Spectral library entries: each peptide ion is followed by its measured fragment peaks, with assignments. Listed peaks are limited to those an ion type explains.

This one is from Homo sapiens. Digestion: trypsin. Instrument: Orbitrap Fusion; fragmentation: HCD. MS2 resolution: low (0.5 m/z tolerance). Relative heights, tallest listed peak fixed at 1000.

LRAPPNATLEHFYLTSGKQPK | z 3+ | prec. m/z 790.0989
129.20 | 291 (y_1-H2O) / 136.13 | 838 (immonium Y) / 147.14 | 267 (y_1) / 226.21 | 274 (y_2-H2O)
244.18 | 1000 (y_2) / 372.26 | 408 (y_3) / 411.39 | 97 (b_8++) / 601.03 | 830 (b_11++)
653.55 | 262 (y_11++) / 674.59 | 664 (b_12++) / 745.48 | 338 (y_7) / 756.11 | 547 (b_13++)
784.48 | 458 (p-H2O+++) / 812.65 | 338 (b_14++) / 821.44 | 269 (b_8) / 854.45 | 157 (b_15-NH3++ or b_15-H2O++)
858.55 | 289 (y_8) / 999.31 | 457 (b_18++) / 1054.25 | 492 (b_19-H2O++) / 1168.60 | 274 (y_10)
1200.58 | 822 (b_11) / 1201.58 | 220 (b_11 13C) / 1305.74 | 131 (y_11) / 1306.58 | 81 (y_11 13C)
1434.75 | 49 (y_12) / 1435.81 | 33 (y_12 13C)
ID confidence: 0.99